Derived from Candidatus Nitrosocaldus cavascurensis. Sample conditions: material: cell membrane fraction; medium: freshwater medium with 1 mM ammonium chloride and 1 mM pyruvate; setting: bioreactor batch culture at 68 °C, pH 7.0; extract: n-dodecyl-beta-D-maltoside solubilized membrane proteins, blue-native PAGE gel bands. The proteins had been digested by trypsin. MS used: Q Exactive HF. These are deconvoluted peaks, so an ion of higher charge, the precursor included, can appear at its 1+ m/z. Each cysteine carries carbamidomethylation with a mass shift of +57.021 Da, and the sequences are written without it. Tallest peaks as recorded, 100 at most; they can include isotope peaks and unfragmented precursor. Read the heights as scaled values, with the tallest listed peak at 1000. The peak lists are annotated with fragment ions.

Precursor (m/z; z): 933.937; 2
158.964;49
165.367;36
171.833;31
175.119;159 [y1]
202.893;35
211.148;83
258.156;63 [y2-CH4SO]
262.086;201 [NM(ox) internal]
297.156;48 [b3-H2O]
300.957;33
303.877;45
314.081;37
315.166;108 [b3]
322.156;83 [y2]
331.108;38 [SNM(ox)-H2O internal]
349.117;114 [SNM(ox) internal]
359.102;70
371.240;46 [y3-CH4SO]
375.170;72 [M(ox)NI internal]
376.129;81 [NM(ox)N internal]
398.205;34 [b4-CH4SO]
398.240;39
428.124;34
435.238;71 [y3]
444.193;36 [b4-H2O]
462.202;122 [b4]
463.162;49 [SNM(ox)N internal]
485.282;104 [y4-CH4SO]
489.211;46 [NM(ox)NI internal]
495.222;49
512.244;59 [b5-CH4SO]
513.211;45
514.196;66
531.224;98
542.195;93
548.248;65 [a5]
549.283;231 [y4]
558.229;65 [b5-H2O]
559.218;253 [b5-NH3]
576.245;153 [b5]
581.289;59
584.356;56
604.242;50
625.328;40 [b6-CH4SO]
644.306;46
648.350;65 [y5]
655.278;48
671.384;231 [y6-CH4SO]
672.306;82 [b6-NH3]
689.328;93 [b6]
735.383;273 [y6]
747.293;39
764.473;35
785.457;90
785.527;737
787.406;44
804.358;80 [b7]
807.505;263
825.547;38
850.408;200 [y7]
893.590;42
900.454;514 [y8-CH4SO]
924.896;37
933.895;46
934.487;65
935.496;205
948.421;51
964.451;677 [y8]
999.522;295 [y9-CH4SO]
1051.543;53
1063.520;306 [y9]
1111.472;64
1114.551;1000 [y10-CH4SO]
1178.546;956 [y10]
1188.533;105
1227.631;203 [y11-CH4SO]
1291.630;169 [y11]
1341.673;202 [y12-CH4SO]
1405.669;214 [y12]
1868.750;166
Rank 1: ISNM(ox)NIDVNDSVNLM(ox)R
Certainty: 0.99
Modifications: oxidation on M4 and oxidation on M15
Chemical formula: C74H127N23O29S2
Intensity explained: 71%
Backbone bonds with an ion: 13 of 15
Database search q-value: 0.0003
Organism: Candidatus Nitrosocaldus
Residues whose order the peaks leave open: I1-N3